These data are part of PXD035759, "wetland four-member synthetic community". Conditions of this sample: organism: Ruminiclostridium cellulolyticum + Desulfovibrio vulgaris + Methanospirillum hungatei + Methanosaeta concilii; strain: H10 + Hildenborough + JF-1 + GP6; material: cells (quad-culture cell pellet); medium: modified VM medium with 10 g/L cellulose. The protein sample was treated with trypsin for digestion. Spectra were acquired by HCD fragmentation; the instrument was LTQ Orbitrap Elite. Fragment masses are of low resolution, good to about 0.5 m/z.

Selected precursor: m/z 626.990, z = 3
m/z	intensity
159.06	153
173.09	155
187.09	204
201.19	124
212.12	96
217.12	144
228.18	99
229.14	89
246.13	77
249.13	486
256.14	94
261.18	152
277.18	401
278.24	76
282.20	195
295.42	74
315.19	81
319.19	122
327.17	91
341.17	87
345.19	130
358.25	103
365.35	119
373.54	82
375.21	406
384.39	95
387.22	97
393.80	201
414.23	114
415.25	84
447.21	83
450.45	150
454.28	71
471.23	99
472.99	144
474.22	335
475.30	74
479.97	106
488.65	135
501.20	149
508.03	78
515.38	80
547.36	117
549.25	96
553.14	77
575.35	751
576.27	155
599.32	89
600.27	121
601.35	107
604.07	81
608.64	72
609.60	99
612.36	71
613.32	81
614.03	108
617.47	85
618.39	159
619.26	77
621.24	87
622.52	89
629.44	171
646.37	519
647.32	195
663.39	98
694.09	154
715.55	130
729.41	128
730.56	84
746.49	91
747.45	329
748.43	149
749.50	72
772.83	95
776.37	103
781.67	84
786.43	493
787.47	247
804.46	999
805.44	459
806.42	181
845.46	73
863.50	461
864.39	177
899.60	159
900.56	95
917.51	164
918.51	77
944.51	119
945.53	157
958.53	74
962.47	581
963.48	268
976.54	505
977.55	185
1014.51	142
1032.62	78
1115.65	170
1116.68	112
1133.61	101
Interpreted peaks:
b2+	187.09
y2+	261.18
b3-H2O+	282.20
y3+	375.21
b4+	414.23
b5-NH3+	454.28
b5+	471.23
y4+	474.22
y4+ isotope	475.30
y5+	575.35
y5+ isotope	576.27
b12++	617.47
b6+	618.39
b6+ isotope	619.26
parent-H2O+++	621.24
y6+	646.37
y6+ isotope	647.32
b7-NH3+ or y7-H2O+	729.41
b7+	746.49
y7+	747.45
y7+ isotope	748.43
y8-H2O+	786.43
y8-H2O+ isotope	787.47
y8+	804.46
y8+ isotope	805.44
y9+	917.51
y9+ isotope	918.51
b9+	962.47
b9+ isotope	963.48
y10+	1032.62
y11+	1133.61
Suggested sequence: VSINGFQTDIGTATVNNK
Match confidence: confident, 99%
Modifications: none
Formula: C80H131N23O29
Explained intensity: 46%
Source protein: Peptidase S1 and S6 chymotrypsin/Hap (Ccel_1719, B8I2S7)
Species: Ruminiclostridium cellulolyticum